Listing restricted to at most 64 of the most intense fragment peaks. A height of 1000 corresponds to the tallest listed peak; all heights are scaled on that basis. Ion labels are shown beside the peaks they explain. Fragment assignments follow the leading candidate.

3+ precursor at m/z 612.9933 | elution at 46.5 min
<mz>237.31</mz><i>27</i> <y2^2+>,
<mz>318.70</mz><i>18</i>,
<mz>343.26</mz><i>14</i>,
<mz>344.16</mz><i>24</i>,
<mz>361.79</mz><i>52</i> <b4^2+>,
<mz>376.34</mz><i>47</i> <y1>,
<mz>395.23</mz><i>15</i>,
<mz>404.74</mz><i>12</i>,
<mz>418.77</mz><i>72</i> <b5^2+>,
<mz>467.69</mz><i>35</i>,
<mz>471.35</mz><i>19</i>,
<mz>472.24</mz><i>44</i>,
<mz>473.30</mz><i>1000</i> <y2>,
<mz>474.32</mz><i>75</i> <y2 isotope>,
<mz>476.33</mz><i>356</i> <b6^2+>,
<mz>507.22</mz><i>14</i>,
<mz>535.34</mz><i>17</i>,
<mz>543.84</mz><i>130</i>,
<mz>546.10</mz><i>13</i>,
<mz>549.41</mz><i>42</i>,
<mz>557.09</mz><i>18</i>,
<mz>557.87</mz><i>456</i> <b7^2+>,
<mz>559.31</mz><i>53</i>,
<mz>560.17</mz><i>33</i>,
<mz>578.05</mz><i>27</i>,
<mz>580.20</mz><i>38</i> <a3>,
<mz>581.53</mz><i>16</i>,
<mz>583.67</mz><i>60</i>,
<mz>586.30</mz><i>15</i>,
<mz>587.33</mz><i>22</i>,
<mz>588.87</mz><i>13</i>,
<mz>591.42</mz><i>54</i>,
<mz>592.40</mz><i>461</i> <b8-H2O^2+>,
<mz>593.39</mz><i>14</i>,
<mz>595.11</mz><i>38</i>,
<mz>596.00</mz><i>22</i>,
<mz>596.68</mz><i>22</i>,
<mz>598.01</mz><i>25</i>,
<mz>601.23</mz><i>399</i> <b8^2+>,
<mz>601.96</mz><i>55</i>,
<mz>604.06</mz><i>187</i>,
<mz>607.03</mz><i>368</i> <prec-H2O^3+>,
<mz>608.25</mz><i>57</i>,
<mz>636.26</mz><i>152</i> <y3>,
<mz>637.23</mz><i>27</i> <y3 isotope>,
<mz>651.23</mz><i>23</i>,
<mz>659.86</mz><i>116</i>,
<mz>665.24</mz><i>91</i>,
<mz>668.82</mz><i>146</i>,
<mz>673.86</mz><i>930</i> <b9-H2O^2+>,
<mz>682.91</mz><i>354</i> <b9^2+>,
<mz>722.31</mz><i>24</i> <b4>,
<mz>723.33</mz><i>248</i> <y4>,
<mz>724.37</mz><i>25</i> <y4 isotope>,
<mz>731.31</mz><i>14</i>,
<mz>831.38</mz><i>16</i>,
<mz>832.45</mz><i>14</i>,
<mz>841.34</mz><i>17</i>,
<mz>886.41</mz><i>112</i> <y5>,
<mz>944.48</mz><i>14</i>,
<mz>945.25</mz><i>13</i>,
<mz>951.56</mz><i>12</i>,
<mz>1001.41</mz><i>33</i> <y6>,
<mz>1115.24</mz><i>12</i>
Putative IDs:
* (tmt)-IQHNNDYSYPK(tmt) - high
Formula: C77[13C]8H127N19[15N]2O24
Precursor error: +0.5 ppm
Intensity explained: 76%
Backbone bonds with an ion: 7 of 10
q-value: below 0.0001
From protein: Trafficking protein particle complex 8 (Trappc8, A0A286YCX6)
Position in protein: 173-183
Neutral mass: 1835.958 Da

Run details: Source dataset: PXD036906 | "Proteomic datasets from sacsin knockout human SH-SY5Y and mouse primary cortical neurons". The origin of the sample is Mus musculus. Proteins were subjected to digestion with trypsin. The peptide ions were fragmented by CID. MS2 resolution: low (0.5 m/z tolerance).